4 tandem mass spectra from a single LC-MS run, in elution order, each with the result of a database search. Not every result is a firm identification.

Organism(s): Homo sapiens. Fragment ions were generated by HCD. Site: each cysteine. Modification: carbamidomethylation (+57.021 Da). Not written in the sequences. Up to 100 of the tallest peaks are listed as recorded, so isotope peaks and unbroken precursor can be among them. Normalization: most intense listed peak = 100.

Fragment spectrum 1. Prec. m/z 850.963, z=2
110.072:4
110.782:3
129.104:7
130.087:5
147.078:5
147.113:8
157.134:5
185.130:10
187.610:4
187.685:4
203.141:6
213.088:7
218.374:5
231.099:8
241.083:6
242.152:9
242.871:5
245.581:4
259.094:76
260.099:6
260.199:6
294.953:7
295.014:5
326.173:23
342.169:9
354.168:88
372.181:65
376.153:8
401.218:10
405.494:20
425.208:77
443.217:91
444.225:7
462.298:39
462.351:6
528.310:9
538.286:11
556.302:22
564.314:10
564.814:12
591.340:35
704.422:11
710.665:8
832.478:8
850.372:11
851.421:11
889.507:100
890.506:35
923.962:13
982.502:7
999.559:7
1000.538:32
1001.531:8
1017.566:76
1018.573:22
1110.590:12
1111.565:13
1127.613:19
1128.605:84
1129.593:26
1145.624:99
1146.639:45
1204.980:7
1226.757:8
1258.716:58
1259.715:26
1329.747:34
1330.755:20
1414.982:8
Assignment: EELAIQQGQLETTLK (very high)
Assigned peaks: {"129.104": "y1-H2O", "130.087": "y1-NH3", "147.113": "y1", "157.134": "internal LA-CO", "185.130": "internal LA", "231.099": "a2", "241.083": "b2-H2O", "242.152": "internal IQ", "259.094": "b2", "260.099": "b2 M+1", "260.199": "y2", "354.168": "b3-H2O", "372.181": "b3", "425.208": "b4-H2O", "443.217": "b4", "462.298": "y4", "528.310": "a5", "538.286": "b5-H2O", "556.302": "b5", "564.314": "y10-H2O^2", "564.814": "y10-H2O^2 M+1", "591.340": "y5", "704.422": "y6", "832.478": "y7", "889.507": "y8", "890.506": "y8 M+1", "999.559": "y9-H2O", "1000.538": "y9-NH3", "1017.566": "y9", "1018.573": "y9 M+1", "1110.590": "b10", "1127.613": "y10-H2O", "1128.605": "y10-NH3", "1145.624": "y10", "1258.716": "y11", "1259.715": "y11 M+1", "1329.747": "y12", "1330.755": "y12 M+1"}

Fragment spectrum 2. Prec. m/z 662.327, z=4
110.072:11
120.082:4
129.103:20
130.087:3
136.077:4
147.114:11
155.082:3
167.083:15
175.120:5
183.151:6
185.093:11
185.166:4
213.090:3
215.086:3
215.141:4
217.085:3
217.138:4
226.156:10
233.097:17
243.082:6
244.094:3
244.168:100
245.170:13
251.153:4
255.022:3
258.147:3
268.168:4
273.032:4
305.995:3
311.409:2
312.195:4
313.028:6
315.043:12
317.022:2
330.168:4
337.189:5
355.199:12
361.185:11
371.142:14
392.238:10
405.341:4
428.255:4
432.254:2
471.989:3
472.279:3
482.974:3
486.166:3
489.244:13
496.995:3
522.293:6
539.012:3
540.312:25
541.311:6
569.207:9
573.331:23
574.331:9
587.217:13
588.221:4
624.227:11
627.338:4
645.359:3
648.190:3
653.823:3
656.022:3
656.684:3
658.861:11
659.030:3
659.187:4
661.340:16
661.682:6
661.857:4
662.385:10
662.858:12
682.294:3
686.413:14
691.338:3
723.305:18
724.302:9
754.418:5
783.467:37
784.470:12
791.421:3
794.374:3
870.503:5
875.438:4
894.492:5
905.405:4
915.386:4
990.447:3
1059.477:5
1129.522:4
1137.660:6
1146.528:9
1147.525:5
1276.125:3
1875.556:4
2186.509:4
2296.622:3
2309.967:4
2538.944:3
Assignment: [Carbamyl]-MVWREM[Oxidation]QDTLCPGLSPLTLDPK (low) / [Carbamyl]-M[Oxidation]VWREMQDTLCPGLSPLTLDPK (low)
These differ only in where the modification sits.
Assigned peaks for the leading candidate: {"129.103": "y1-H2O", "130.087": "y1-NH3", "147.114": "y1", "226.156": "y2-H2O", "244.168": "y2", "245.170": "y2 M+1", "258.147": "internal GLS", "268.168": "internal PGL", "312.195": "internal PLT", "330.168": "internal DTL", "355.199": "internal PGLS", "392.238": "y7^2", "472.279": "y4", "540.312": "internal PLTLD", "541.311": "internal PLTLD M+1", "573.331": "y5", "574.331": "y5 M+1", "686.413": "y6", "783.467": "y7", "784.470": "y7 M+1", "870.503": "y8", "1137.660": "y11"}

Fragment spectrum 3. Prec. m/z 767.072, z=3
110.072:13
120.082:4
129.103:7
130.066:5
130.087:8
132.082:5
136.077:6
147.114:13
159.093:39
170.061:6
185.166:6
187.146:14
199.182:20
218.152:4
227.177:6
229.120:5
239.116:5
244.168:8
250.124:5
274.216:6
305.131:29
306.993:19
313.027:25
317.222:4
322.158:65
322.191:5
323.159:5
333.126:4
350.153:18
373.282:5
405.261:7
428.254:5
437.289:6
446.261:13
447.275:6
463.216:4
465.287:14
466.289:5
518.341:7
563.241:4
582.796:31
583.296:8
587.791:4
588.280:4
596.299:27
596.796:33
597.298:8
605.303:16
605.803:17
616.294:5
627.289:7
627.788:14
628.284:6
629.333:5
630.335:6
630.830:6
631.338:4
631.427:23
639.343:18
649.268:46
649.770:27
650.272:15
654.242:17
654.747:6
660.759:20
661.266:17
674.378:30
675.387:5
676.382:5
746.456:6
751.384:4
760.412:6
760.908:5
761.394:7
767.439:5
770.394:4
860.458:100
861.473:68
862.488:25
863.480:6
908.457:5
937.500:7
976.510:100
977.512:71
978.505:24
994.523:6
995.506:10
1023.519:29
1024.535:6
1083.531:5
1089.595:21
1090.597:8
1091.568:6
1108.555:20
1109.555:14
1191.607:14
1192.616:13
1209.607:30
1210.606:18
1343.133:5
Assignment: VLGSRGFTSGKWYWEVEVAK (high)
Assigned peaks: {"120.082": "Imm-F", "129.103": "y1-H2O", "130.087": "y1-NH3", "136.077": "Imm-Y", "147.114": "y1", "159.093": "Imm-W", "185.166": "a2", "218.152": "y2", "317.222": "y3", "428.254": "y4-H2O", "446.261": "y4", "596.299": "y9-H2O^2", "596.796": "y9-NH3^2", "597.298": "y9-NH3^2 M+1", "605.303": "y9^2", "605.803": "y9^2 M+1", "630.335": "b12-NH3^2", "674.378": "y6", "675.387": "y6 M+1", "761.394": "p-NH3^3", "860.458": "y7", "1023.519": "y8", "1091.568": "y19-H2O^2", "1191.607": "y9-H2O", "1192.616": "y9-H2O M+1", "1209.607": "y9", "1210.606": "y9 M+1"}

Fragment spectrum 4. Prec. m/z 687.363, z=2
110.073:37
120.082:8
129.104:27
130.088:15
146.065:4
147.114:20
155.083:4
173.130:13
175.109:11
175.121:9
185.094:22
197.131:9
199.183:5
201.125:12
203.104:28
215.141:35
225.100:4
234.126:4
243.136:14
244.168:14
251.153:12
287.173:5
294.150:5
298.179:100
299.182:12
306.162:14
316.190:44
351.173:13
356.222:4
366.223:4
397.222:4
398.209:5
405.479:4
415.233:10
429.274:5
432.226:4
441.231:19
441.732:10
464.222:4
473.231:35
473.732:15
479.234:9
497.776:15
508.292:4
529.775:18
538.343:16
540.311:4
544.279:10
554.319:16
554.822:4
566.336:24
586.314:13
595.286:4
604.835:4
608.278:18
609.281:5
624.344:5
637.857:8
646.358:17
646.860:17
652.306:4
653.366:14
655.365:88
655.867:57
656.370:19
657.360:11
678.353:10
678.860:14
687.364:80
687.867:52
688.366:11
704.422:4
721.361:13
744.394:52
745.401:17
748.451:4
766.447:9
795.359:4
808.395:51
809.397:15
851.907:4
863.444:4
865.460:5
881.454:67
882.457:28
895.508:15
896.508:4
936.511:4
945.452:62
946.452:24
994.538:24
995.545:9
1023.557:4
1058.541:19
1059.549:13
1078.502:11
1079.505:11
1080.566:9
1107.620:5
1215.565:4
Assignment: TTLLHSLEQGM[Oxidation]K (very high)
Assigned peaks: {"110.073": "Imm-H", "129.104": "y1-H2O", "130.088": "y1-NH3", "147.114": "y1", "173.130": "internal SL-CO", "175.109": "a2", "185.094": "b2-H2O", "197.131": "internal TL-H2O", "201.125": "internal SL", "203.104": "b2", "215.141": "internal TL", "225.100": "internal HS", "243.136": "internal LE", "251.153": "internal LH", "287.173": "y3-CH4SO", "294.150": "y2", "298.179": "b3-H2O", "299.182": "b3-H2O M+1", "316.190": "b3", "351.173": "y3", "415.233": "y4-CH4SO", "429.274": "b4", "441.231": "y8-CH4SO^2", "441.732": "y8-CH4SO^2 M+1", "464.222": "y8-H2O^2", "473.231": "y8^2", "473.732": "y8^2 M+1", "479.234": "y4", "497.776": "y9-CH4SO^2", "529.775": "y9^2", "538.343": "a5", "544.279": "y5-CH4SO", "554.319": "y10-CH4SO^2", "554.822": "y10-CH4SO^2 M+1", "566.336": "b5", "586.314": "y10^2", "608.278": "y5", "609.281": "y5 M+1", "653.366": "b6", "655.365": "p-CH4SO^2", "655.867": "p-CH4SO^2 M+1", "656.370": "p-CH4SO^2 M+2", "657.360": "y6-CH4SO", "678.353": "p-H2O^2", "678.860": "p-H2O^2 M+1", "687.364": "p^2", "687.867": "p^2 M+1", "688.366": "p^2 M+2", "721.361": "y6", "744.394": "y7-CH4SO", "745.401": "y7-CH4SO M+1", "748.451": "b7-H2O", "766.447": "b7", "808.395": "y7", "809.397": "y7 M+1", "881.454": "y8-CH4SO", "882.457": "y8-CH4SO M+1", "945.452": "y8", "946.452": "y8 M+1", "994.538": "y9-CH4SO", "995.545": "y9-CH4SO M+1", "1023.557": "b9", "1058.541": "y9", "1059.549": "y9 M+1", "1080.566": "b10", "1107.620": "y10-CH4SO"}